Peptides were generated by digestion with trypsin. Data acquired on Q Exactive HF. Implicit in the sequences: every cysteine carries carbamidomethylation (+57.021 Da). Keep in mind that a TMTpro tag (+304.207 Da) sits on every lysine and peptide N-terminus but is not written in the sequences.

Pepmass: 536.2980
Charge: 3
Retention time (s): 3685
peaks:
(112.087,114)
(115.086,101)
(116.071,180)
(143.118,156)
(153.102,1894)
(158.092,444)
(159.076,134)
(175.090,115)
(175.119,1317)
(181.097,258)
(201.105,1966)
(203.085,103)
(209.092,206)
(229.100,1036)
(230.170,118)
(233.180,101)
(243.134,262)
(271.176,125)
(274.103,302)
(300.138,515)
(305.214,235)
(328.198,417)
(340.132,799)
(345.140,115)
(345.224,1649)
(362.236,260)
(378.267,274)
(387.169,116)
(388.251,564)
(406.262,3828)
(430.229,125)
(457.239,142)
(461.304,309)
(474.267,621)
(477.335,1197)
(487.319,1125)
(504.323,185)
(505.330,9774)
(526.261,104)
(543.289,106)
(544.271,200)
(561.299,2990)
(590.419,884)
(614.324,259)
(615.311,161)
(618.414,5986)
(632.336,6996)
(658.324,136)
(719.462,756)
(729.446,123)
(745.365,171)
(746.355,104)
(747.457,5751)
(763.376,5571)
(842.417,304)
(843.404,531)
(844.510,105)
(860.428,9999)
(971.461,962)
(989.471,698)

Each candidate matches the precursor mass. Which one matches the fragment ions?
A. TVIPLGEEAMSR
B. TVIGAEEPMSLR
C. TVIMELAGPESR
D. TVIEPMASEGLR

It's D: TVIEPMASEGLR. b and y ion matches: 5 for A, 5 for B, 5 for C and 13 for D.

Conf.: firm, 99%
Fragment ions: 112.087 = Imm-R-17, 158.092 = y1-17, 159.076 = AS internal, 175.090 = MA-28 internal, 175.119 = y1, 201.105 = PM-28 internal, 203.085 = MA internal, 229.100 = PM internal, 243.134 = IE internal, 271.176 = y2-17, 274.103 = SEG internal, 300.138 = PMA internal, 305.214 = intact tag, 328.198 = y3-17, 345.140 = ASEG internal, 345.224 = y3, 378.267 = a1, 387.169 = PMAS internal, 406.262 = b1, 457.239 = y4-17, 474.267 = y4, 477.335 = a2, 487.319 = b2-18, 505.330 = b2, 543.289 = y5-18, 544.271 = y5-17, 561.299 = y5, 590.419 = a3, 614.324 = y6-18, 615.311 = y6-17, 618.414 = b3, 632.336 = y6, 719.462 = a4, 729.446 = b4-18, 745.365 = y7-18, 746.355 = y7-17, 747.457 = b4, 763.376 = y7, 842.417 = y8-18, 843.404 = y8-17, 844.510 = b5, 860.428 = y8, 971.461 = y9-18, 989.471 = y9